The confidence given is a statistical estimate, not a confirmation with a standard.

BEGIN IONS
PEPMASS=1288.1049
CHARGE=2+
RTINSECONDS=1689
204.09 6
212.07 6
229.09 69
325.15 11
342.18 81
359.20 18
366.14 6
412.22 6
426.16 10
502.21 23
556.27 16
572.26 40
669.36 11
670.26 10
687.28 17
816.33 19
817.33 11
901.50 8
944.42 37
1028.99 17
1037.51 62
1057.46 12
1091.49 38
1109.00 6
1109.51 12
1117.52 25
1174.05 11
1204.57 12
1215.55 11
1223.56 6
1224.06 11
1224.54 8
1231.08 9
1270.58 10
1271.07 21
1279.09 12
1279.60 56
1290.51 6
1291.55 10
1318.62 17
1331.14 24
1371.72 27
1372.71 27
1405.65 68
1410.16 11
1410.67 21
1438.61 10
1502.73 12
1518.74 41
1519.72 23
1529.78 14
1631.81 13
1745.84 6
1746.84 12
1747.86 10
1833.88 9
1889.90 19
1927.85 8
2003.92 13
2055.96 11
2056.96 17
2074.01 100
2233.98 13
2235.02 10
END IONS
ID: NNLC[Carbamidomethyl]PSGSNIISNLFKEDC[Carbamidomethyl]HQK - very strong
Modifications: carbamidomethylation on C4 and carbamidomethylation on C19
Calculated mass: 2574.1955 Da
Error: -0.1 ppm
Bond coverage: 16 of 21
Protein's organism: Homo sapiens
Annotation:
- 212.07: b2-NH3
- 229.09: b2
- 325.15: b3-NH3
- 342.18: b3
- 412.22: y3
- 502.21: b4
- 556.27: int(PSGSNI)
- 572.26: y4
- 670.26: y5-NH3
- 687.28: y5
- 816.33: y6
- 944.42: y7
- 1028.99: y18-NH3²⁺
- 1037.51: y18²⁺
- 1057.46: b10
- 1091.49: y8
- 1109.00: y19-NH3²⁺
- 1109.51: y19-NH3²⁺ isotope
- 1117.52: y19²⁺
- 1174.05: y20²⁺
- 1204.57: y9
- 1231.08: y21²⁺
- 1279.09: parent-H2O²⁺
- 1279.60: parent-NH3²⁺
- 1318.62: y10
- 1405.65: y11
- 1518.74: y12
- 1631.81: b15
- 1745.84: y14
- 1746.84: y14 isotope
- 1889.90: y16
- 2003.92: b18
- 2055.96: y18-H2O
- 2056.96: y18-NH3
- 2074.01: y18

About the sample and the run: The sample comes from Homo sapiens. Recorded for this sample: material: extracellular vesicles from monocyte-derived macrophages. The enzyme used for digestion was trypsin. Fragmentation method: HCD.